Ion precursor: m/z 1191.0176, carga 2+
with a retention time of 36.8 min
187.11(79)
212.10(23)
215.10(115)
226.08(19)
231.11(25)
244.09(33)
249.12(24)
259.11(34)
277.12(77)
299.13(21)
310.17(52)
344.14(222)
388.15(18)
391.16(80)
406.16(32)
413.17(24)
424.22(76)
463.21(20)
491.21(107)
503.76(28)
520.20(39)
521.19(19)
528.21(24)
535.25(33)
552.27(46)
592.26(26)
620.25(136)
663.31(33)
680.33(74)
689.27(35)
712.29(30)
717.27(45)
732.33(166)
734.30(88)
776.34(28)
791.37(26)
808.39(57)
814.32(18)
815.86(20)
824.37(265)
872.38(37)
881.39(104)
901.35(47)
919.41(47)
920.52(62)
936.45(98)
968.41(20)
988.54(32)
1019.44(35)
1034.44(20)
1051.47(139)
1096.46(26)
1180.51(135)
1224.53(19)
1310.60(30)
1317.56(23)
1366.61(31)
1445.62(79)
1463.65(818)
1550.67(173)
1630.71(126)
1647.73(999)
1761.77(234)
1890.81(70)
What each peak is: 310.17 = y2 +YK | 424.22 = y3 +N | 552.27 = y4 +Q | 680.33 = y5 +Q | 808.39 = y6 +Q | 936.45 = y7 +Q | 1051.47 = y8 +D | 1180.51 = y9 +E | 1463.65 = y11 +PW | 732.33 = y11++ | 1550.67 = y12 +S | 1647.73 = y13 +P | 824.37 = y13++ | 1761.77 = y14 +N | 881.39 = y14++ | 1890.81 = y15 +E | 1019.44 = y16++ +F | 215.10 = b2 +DV | 344.14 = b3 +E | 491.21 = b4 +F | 620.25 = b5 +E | 734.30 = b6 +N | 535.25 = y4-NH3 | 663.31 = y5-NH3 | 791.37 = y6-NH3 | 919.41 = y7-NH3 | 1034.44 = y8-NH3 | 1630.71 = y13-NH3 | 872.38 = y14-H2O++ | 717.27 = b6-NH3 | 814.32 = b7-NH3 | 901.35 = b8-NH3 | 187.11 = a2 | 463.21 = a4 | 592.26 = a5 | 212.10 = int. NP | 226.08 = int. EN-H2O | 244.09 = int. EN | 249.12 = int. EF-CO | 259.11 = int. EF-H2O | 277.12 = int. EF | 299.13 = int. NPS | 388.15 = int. EFE-H2O | 391.16 = int. FEN | 406.16 = int. EFE | 520.20 = int. EFEN | 528.21 = int. PWED | 712.29 = int. PSPWED
Shortlist:
1. DVEFENPSPWEDQQQQNYK 0.99
Modified residues: none
Elemental formula: C104H145N27O38
Precursor error: -1.6 ppm
Bonds covered: 15 of 18
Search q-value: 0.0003
Observed mass: 2380.021 Da
Stretches of unproven order: D1-V2, P9-W10, Y18-K19

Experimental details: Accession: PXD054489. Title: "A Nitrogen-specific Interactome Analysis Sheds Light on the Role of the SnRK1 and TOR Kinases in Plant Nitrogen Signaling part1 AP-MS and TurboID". Sample origin: Arabidopsis thaliana. Experimental condition: strain: PSB-D cell culture; material: cell suspension culture cells. Digestion protease: trypsin. The instrument in this experiment was Q Exactive.